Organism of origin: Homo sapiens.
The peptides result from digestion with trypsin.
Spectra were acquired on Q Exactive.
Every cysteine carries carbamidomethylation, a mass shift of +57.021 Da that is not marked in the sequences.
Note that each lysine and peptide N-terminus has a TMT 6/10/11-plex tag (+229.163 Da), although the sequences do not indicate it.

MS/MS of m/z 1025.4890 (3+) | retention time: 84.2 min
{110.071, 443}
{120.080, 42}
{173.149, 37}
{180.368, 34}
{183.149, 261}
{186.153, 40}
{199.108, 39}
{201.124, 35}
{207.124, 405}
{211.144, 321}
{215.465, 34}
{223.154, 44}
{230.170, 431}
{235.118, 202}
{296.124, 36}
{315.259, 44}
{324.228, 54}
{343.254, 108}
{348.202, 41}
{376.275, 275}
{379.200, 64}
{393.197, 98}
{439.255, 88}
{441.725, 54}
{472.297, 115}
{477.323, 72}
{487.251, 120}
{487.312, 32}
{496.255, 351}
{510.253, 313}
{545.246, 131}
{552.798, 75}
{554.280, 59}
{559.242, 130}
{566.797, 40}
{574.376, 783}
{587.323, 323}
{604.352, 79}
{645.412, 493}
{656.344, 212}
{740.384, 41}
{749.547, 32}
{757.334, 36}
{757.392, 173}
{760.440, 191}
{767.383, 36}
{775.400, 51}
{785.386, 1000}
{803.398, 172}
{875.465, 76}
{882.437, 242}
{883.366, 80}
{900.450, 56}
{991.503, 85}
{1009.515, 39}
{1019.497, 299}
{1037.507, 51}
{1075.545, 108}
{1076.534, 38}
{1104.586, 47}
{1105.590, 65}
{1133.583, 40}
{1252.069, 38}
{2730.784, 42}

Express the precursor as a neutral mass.
Neutral mass = 3 × (m/z − 1.00728) = 3073.445 Da.

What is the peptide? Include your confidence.
IEDS(ph)EPHIPLIDDTDAEDDAPTK
Match probability: 99%

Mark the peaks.
immonium H 110.07 | internal-IP-28 183.15 | internal-PT 199.11 | internal-PH-28 207.12 | internal-IP 211.14 | intact tag 230.17 | internal-PH 235.12 | a1 315.26 | internal-IPL 324.23 | b1 343.25 | internal-PHI 348.20 | y1 376.28 | internal-PLID 439.26 | b2 472.30 | y2 477.32 | b7-98^2 510.25 | internal-PLIDD 554.28 | b7^2 559.24 | b8-98^2 566.80 | y3 574.38 | b3 587.32 | y4 645.41 | b4-98 656.34 | y5 760.44 | b5-98 785.39 | y6 875.47 | b6-98 882.44 | b5 883.37 | y8 1075.55